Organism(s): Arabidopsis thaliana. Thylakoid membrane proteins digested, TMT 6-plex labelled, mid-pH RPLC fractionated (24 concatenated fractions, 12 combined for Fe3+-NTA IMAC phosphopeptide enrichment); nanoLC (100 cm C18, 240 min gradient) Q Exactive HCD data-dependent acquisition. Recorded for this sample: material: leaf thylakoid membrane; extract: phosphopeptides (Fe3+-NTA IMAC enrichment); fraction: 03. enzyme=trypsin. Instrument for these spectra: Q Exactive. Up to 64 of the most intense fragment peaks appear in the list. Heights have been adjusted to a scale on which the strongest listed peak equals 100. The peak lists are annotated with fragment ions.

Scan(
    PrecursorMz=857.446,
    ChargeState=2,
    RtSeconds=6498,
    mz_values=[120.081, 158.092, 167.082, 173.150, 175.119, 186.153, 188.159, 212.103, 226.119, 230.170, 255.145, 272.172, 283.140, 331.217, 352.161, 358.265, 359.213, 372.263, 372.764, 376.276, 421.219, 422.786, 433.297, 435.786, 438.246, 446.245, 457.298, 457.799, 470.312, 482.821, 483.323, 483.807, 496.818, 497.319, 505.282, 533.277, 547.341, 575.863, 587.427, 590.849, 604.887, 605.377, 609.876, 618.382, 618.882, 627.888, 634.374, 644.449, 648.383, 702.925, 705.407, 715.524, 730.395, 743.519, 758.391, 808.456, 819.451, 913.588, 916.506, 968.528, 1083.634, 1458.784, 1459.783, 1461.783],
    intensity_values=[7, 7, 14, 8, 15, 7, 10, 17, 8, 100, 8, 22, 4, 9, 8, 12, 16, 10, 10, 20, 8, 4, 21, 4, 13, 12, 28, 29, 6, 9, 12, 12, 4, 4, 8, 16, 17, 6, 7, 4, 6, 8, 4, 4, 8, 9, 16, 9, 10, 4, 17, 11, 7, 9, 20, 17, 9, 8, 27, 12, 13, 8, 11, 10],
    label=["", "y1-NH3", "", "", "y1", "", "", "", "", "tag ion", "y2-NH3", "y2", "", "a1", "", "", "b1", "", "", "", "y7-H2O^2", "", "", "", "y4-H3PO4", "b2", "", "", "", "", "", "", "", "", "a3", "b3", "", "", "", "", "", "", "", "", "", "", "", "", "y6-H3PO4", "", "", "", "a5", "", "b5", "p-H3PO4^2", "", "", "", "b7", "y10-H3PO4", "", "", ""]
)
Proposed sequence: (tmt)-ESSPQPLPLPS(ph)PR, firm, 99%
Molecular formula: C70[13C]4H122N18[15N]O25P; Bonds covered: 7 of 12; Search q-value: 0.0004